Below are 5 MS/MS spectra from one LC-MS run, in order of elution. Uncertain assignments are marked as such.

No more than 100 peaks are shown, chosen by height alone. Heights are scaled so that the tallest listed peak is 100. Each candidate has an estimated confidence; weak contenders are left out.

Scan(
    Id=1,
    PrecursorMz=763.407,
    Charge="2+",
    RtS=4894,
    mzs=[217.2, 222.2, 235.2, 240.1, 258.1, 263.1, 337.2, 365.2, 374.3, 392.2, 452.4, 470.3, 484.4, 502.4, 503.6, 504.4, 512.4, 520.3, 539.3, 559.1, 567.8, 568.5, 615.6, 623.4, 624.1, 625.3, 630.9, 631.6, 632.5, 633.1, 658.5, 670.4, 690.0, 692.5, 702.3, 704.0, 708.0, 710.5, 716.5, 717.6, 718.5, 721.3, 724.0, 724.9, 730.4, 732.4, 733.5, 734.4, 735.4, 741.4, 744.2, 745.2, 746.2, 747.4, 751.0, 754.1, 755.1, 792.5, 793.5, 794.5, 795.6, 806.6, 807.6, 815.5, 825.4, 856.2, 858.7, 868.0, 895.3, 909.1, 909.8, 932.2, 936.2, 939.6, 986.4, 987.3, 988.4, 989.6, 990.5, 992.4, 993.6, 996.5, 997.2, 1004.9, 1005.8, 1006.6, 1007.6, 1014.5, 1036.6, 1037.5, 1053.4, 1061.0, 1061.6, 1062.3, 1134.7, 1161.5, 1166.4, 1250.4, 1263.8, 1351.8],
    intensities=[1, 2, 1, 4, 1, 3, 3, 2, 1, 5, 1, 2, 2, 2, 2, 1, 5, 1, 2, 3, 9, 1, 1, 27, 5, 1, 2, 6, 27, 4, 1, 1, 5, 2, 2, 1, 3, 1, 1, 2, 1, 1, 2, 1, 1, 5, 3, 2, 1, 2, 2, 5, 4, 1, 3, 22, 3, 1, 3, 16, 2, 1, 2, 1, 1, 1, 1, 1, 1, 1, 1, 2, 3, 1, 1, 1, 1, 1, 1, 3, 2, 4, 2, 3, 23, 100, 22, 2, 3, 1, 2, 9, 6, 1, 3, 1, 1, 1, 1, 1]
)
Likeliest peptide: no confident match

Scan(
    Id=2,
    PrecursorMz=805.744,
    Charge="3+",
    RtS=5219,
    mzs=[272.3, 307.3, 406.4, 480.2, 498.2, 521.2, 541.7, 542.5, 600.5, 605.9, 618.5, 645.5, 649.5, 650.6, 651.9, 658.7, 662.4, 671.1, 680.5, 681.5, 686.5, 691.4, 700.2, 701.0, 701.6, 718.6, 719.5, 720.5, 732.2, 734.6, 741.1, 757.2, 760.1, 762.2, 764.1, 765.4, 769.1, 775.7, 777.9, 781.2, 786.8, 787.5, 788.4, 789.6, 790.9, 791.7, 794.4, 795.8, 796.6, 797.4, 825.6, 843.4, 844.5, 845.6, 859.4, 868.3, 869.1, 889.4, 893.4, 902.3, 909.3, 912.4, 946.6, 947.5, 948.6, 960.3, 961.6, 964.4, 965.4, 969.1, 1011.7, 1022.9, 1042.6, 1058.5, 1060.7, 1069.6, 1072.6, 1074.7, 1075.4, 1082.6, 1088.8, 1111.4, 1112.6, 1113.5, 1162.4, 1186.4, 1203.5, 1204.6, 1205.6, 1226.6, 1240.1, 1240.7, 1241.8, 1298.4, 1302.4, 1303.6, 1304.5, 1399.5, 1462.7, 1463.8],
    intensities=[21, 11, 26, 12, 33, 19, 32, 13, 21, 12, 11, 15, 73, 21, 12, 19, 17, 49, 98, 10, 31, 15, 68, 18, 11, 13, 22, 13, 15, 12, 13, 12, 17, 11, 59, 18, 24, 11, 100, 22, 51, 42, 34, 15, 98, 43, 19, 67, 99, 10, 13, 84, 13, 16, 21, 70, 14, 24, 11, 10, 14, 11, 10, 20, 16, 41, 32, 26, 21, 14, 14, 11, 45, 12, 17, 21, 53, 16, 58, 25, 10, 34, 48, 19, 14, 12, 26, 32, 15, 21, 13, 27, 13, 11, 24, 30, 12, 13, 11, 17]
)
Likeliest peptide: FEENPSNASVSPVTIYPTPIPR
Certainty: 0.90
Close rivals: n/a
Modified residues: none
Source protein: Glutathione synthetase GSH2 (GSH2, Q08220)
Location: 34-55
Peak labels: y2 (272.3), y12++ (671.1), y6 (680.5), y6 13C (681.5), y14++ (764.1), b15-H2O++ (777.9), b15++ (786.8), y7 (843.4), y7 13C (844.5), b16++ (868.3), b8 (889.4), b20++ (1072.6), b10 (1075.4), b11 (1162.4)

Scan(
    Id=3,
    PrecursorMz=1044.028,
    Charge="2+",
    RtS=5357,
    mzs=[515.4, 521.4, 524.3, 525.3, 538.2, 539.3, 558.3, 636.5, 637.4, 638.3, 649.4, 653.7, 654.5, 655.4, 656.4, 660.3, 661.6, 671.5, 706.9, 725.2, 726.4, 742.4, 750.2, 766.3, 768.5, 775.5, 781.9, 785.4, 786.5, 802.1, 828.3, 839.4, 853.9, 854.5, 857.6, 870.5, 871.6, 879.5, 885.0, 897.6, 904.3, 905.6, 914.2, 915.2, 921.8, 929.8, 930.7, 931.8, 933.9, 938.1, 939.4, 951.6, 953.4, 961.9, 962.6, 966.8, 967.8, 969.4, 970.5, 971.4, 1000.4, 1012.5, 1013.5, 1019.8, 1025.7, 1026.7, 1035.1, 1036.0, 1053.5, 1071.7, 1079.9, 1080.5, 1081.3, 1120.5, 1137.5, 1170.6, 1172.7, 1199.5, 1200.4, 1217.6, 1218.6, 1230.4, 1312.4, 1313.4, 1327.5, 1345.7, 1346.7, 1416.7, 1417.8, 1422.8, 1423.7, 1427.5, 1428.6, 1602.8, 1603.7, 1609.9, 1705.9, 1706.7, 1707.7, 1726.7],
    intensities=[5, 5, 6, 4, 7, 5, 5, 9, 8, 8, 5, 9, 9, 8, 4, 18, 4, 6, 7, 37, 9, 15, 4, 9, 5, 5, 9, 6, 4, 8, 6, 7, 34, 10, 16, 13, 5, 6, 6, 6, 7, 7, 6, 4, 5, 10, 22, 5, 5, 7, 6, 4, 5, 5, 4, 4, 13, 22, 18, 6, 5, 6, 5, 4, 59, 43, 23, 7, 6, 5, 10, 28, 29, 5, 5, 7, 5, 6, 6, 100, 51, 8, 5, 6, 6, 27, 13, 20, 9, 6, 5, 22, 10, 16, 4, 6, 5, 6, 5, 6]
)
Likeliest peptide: NLGAEWAKPSEEDLWTIK
Certainty: 0.99
Close rivals: n/a
Modified residues: none
Source protein: Carbon catabolite-derepressing protein kinase (SNF1, P06782)
Location: 528-545
Peak labels: y5 (660.3), b6 (671.5), b7-NH3 (725.2), b7 (742.4), y6 (775.5), y14-H2O++ (857.6), b8 (870.5), b8 13C (871.6), y7 (904.3), y16++ (930.7), p-H2O++ (1035.1), y9 (1120.5), y10 (1217.6), y10 13C (1218.6), y11 (1345.7), y11 13C (1346.7), y12 (1416.7), y12 13C (1417.8), b13 (1427.5), b13 13C (1428.6), y13 (1602.8), y13 13C (1603.7), b15 (1726.7)

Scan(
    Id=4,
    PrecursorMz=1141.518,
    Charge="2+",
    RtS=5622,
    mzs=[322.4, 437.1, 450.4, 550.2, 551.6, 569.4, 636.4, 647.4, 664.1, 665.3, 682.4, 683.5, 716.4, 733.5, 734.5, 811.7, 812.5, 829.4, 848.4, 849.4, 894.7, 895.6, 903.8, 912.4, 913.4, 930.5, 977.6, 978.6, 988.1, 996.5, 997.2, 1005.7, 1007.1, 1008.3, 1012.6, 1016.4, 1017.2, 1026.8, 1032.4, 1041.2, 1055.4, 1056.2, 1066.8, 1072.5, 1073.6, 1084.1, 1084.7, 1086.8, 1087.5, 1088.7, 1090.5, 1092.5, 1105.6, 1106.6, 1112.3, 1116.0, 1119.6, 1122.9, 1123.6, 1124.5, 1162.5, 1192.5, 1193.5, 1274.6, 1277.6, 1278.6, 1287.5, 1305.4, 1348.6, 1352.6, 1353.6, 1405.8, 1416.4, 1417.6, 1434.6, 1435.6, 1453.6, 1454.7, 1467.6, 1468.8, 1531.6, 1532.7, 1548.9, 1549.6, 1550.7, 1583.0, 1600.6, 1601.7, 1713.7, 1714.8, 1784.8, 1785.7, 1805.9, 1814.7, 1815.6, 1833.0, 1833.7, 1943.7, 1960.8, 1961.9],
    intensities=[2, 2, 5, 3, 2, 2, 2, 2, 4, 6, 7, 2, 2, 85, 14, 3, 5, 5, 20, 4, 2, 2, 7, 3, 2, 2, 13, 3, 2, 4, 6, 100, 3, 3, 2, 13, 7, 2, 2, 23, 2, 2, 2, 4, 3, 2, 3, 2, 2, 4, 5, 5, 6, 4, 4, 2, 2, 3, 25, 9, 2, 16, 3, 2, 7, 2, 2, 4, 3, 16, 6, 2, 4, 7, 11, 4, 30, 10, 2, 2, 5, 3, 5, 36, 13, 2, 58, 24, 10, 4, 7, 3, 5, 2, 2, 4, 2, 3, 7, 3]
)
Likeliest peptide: NSAPQAIFTC[+57.0215]SQEDPWQFR
Certainty: 0.99
Close rivals: n/a
Modified residues: carbamidomethylation on C10
Source protein: Serine/threonine-protein kinase PSK1 (PSK1, P31374)
Location: 457-475
Peak labels: y4 (636.4), b7-NH3 (665.3), b7 (682.4), b7 13C (683.5), y5 (733.5), y5 13C (734.5), b8-NH3 (812.5), b8 (829.4), y6 (848.4), y6 13C (849.4), b9-H2O (912.4), b9 (930.5), y7 (977.6), y7 13C (978.6), y16++ (1005.7), y17++ (1041.2), b10-H2O (1072.5), y8-H2O (1087.5), b10 (1090.5), y8 (1105.6), y8 13C (1106.6), y9 (1192.5), y9 13C (1193.5), a12 (1277.6), b12-H2O (1287.5), b12 (1305.4), y10 (1352.6), y10 13C (1353.6), b13-NH3 (1417.6), b13 (1434.6), y11 (1453.6), y11 13C (1454.7), b14-H2O (1531.6), b14 (1549.6), b14 13C (1550.7), y12 (1600.6), y12 13C (1601.7), y13 (1713.7), y13 13C (1714.8), y14 (1784.8), y14 13C (1785.7), b17-NH3 (1943.7), b17 (1960.8), b17 13C (1961.9)

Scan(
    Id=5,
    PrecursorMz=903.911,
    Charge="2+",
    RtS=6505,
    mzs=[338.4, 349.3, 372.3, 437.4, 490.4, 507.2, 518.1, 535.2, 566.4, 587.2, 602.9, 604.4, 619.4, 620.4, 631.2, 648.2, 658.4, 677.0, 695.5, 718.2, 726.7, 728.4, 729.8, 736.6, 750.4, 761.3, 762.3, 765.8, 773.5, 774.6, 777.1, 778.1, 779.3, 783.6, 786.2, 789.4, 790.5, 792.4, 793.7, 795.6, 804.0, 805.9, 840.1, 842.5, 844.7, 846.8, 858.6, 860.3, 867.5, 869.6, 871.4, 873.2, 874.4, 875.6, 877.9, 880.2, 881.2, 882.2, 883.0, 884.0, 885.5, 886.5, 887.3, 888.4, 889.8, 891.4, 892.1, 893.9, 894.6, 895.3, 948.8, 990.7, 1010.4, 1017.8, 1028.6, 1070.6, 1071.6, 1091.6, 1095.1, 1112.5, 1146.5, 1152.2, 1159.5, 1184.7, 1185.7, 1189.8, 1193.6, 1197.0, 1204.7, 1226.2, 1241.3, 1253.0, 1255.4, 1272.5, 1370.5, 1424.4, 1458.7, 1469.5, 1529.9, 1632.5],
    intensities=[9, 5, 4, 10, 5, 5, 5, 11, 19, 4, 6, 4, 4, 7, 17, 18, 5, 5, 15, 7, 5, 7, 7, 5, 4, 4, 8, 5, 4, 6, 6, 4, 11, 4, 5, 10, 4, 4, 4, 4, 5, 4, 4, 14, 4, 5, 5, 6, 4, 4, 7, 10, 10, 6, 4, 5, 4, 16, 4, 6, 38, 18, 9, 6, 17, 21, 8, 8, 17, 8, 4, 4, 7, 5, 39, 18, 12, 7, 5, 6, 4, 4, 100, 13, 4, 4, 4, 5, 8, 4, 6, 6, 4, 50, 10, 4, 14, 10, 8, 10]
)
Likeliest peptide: YNAWIMEGFEEVYR
Certainty: 0.99
Close rivals: n/a
Modified residues: none
Source protein: EKC/KEOPS complex subunit BUD32 (BUD32, P53323)
Location: 217-230
Peak labels: y2 (338.4), b3 (349.3), y3 (437.4), a4 (507.2), b4-NH3 (518.1), b4 (535.2), y4 (566.4), a5 (620.4), b5-NH3 (631.2), b5 (648.2), y5 (695.5), b6-H2O (761.3), b6-NH3 (762.3), b6 (779.3), y6 (842.5), b7-NH3 (891.4), y8-H2O (1010.4), y8 (1028.6), b9 (1112.5), y9 (1159.5), y10 (1272.5), b11 (1370.5), y11 (1458.7), b12 (1469.5), y12 (1529.9), b13 (1632.5)

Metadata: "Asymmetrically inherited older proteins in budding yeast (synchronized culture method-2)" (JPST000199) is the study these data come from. The sample comes from Saccharomyces cerevisiae. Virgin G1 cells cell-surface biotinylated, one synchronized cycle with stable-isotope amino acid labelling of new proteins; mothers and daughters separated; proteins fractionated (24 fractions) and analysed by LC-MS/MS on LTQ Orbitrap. Sample conditions: run type: fraction series; material: daughter cells; time: one synchronized cell cycle from virgin G1 cells; fraction: 4. Protein cleavage by trypsin. The data come from LTQ Orbitrap. Low-resolution MS/MS; allow 0.5 m/z on fragment masses.